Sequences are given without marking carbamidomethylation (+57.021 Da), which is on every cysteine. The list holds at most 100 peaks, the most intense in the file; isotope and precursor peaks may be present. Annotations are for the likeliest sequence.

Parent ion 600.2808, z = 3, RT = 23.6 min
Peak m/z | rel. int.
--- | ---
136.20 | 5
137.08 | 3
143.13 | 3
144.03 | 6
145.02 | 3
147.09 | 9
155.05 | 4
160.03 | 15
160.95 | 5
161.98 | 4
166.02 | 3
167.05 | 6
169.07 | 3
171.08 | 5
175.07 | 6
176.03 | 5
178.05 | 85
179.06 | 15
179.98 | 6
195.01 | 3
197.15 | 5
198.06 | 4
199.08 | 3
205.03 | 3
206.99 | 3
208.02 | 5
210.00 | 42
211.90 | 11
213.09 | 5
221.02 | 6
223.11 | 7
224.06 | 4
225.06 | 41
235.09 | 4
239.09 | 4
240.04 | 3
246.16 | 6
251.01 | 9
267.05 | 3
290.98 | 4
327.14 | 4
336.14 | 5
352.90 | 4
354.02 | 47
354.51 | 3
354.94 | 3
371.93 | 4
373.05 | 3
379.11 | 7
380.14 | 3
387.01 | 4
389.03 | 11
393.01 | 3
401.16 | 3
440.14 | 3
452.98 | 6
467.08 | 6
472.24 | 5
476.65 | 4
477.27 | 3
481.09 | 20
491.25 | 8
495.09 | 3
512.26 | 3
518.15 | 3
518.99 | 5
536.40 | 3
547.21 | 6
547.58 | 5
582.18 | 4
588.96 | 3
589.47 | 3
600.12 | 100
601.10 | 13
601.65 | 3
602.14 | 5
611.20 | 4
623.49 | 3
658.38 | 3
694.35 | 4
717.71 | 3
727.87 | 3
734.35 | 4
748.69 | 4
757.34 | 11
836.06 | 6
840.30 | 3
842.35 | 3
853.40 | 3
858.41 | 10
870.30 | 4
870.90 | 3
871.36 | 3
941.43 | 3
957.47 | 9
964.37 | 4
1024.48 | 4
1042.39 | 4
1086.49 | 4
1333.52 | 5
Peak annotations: 147.09 = y1, 379.11 = y7^2, 491.25 = y5, 757.34 = y7, 842.35 = b7, 858.41 = y8, 941.43 = b8, 957.47 = y9, 1042.39 = b9, 1086.49 = y10, 1333.52 = y12
Rank 1: KSSYSCEVTHEGSTVK [very strong]
PTMs: only the fixed ones | Molecular formula: C74H119N21O29S | Calculated mass: 1797.8203 Da | Precursor error: +0.1 ppm | Bonds covered: 7 of 15 | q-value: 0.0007 | Observed mass: 1797.821 Da | Order taken from the database: K1-Y4, S5-C6, H10-E11, G12-V15

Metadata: The digesting enzyme was trypsin. How were the ions fragmented? By HCD. Low-resolution MS/MS; allow 0.5 m/z on fragment masses.